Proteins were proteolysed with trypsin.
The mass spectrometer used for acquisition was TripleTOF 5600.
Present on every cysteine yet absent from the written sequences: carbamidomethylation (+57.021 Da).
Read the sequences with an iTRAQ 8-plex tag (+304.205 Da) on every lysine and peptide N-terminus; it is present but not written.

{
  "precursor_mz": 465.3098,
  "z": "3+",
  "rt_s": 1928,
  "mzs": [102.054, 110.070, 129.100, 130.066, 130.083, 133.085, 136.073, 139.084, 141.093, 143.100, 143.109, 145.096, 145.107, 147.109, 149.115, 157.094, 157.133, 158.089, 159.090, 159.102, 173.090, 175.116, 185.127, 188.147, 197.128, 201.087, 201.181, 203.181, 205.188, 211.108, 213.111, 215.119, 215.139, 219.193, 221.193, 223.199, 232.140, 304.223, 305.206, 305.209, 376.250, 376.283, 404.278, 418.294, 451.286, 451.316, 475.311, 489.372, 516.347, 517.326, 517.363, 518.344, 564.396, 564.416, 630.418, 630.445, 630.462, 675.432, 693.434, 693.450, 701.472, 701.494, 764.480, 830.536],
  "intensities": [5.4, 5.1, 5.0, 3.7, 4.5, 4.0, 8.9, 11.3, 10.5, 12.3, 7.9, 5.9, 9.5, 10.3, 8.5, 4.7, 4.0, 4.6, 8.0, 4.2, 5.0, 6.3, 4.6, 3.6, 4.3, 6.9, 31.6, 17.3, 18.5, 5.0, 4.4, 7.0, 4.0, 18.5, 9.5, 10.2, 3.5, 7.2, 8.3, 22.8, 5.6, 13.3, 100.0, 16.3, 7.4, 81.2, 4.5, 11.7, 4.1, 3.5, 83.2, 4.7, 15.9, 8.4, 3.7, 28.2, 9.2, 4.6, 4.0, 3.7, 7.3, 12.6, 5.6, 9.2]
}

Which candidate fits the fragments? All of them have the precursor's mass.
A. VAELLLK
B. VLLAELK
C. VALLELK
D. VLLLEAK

Best fit: B
Tally of matched b and y ions: 5 for A, 9 for B, 7 for C and 5 for D.

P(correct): 99%
Peak annotations: immonium E 102.05, int LA-CO 157.13, int AE-CO 173.09, int LA 185.13, int AE 201.09, tag ion 305.21, a1 376.28, b1 404.28, y1 451.32, a2 489.37, b2 517.36, y2 564.40, b3 630.45, y3-H2O 675.43, y3 693.45, b4 701.49, y4 764.48, b5 830.54